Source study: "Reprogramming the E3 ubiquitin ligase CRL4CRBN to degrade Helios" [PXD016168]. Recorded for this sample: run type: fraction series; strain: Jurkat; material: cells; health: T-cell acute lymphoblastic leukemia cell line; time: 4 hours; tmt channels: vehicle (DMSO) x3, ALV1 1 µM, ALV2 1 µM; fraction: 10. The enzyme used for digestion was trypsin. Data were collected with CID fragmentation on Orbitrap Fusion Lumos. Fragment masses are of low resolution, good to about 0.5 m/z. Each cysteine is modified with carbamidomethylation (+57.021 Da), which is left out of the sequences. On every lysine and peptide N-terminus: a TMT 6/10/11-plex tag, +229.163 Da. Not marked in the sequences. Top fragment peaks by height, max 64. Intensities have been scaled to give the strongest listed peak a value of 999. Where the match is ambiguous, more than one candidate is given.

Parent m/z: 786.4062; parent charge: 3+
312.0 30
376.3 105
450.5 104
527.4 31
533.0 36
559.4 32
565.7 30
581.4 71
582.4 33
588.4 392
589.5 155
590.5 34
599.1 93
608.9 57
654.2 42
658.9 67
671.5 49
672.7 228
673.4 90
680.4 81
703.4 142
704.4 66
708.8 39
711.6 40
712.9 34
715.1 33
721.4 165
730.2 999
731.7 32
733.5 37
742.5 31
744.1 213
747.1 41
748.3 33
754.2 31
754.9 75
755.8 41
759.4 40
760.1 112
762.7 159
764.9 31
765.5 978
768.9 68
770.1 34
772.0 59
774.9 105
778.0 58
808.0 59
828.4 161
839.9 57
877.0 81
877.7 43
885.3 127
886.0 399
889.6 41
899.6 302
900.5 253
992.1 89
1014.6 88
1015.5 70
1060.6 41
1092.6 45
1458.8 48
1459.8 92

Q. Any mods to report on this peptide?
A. None.

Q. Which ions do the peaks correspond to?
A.
376.3,y(1) +K
588.4,y(3) +PD
703.4,y(4) +D
899.6,y(6) +PV
450.5,y(6)^2
1014.6,y(7) +D
599.1,b(9)^2
1458.8,b(11) +FD
730.2,b(11)^2
828.4,b(13)^2 +PV
885.3,b(14)^2 +D
672.7,b(10)^2 or y(16)^3
589.5,y(3)+i
704.4,y(4)+i
1015.5,y(7)+i

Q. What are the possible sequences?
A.
1. ITHPTDTSNFDPVDPDK (99%)